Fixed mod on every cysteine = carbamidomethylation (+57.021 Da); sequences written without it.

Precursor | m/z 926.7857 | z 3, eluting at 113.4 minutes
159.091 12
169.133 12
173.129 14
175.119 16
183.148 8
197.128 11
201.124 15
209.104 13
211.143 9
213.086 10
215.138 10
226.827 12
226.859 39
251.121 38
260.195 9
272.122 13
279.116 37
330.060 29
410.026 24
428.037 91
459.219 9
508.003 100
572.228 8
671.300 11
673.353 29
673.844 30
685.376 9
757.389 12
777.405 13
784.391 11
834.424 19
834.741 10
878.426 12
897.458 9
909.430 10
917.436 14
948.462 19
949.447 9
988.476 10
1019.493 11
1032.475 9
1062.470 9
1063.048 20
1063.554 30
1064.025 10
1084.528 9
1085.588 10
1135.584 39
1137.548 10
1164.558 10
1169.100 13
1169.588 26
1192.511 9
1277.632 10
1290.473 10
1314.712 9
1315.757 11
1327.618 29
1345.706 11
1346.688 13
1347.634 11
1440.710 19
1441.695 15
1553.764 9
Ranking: {"MFYPDPFDVIIIGGGHAGTEAAMAAAR": 0.90}
Mods: none
Elemental formula: C125H188N32O36S2
Monoisotopic mass: 2777.3305 Da
Backbone bonds with an ion: 9 of 26
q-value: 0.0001
Source protein: tRNA uridine 5-carboxymethylaminomethyl modification enzyme MnmG (mnmG, Q8XAY0)
Species: Escherichia coli
Neutral mass: 2777.335 Da
Order not shown by the fragments: M1-F2, P4-D5, P6-I10, G13-H16, G18-A26
Annotated peaks: 251.121 is a2 | 279.116 is b2 | 1063.554 is y22++ isotope | 1327.618 is y15 | 1063.048 is y22++ | 1440.710 is y16 | 948.462 is y10 | 175.119 is y1 | 777.405 is y17++ | 1169.100 is y24++ | 1019.493 is y11 | 1553.764 is y17

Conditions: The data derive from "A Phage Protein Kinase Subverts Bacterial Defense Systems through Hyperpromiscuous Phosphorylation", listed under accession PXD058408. The origin of the sample is Escherichia coli. The sample: material: cells. Proteolysis was carried out with trypsin. Fragmentation mode: HCD.